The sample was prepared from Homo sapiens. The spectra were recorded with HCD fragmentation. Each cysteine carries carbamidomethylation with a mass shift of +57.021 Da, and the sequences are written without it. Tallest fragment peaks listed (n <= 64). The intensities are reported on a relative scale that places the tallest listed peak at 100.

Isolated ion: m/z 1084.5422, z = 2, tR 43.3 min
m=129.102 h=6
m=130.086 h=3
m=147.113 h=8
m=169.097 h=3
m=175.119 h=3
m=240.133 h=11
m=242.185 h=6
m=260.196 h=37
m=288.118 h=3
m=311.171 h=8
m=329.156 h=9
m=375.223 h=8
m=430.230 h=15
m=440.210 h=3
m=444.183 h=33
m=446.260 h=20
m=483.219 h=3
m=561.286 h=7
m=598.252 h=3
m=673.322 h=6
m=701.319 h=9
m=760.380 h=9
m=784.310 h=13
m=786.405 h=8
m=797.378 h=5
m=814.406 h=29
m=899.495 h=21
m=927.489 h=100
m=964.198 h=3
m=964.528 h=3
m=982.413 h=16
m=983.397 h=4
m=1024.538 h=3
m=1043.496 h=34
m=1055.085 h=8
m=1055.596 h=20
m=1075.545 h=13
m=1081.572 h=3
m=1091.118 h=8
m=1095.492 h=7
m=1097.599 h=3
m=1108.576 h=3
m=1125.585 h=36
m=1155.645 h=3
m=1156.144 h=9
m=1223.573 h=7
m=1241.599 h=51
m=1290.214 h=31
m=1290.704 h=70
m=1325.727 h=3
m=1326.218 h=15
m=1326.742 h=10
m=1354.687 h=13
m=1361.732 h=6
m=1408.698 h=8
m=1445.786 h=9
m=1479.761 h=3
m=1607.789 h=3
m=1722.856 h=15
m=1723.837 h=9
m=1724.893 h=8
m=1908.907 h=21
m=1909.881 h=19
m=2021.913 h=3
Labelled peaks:
y1-H2O: 129.102
y1-NH3: 130.086
y1: 147.113
y2-H2O: 242.185
y2: 260.196
b3: 329.156
y3: 375.223
b4: 444.183
y4: 446.260
int. PGEAQ: 483.219
y5: 561.286
a7: 673.322
b7: 701.319
y7: 760.380
a8: 786.405
b8-NH3: 797.378
b8: 814.406
a9: 899.495
b9: 927.489
b10: 1024.538
y10: 1043.496
parent-H2O²⁺: 1075.545
a11: 1097.599
b11: 1125.585
y12-H2O: 1223.573
y12: 1241.599
y13: 1354.687
b14: 1408.698
b16: 1607.789
y17: 1724.893
b19: 1908.907
Best match: RGDDTGVLLPTPGEAQDADLK
Conf.: 0.99
Formula: C91H150N26O35 | Error: -2.7 ppm | Share of listed intensity explained: 60% | Bonds covered: 13 of 20 | Protein: IgG receptor FcRn large subunit p51 (FCGRT, P55899) | Species: Homo sapiens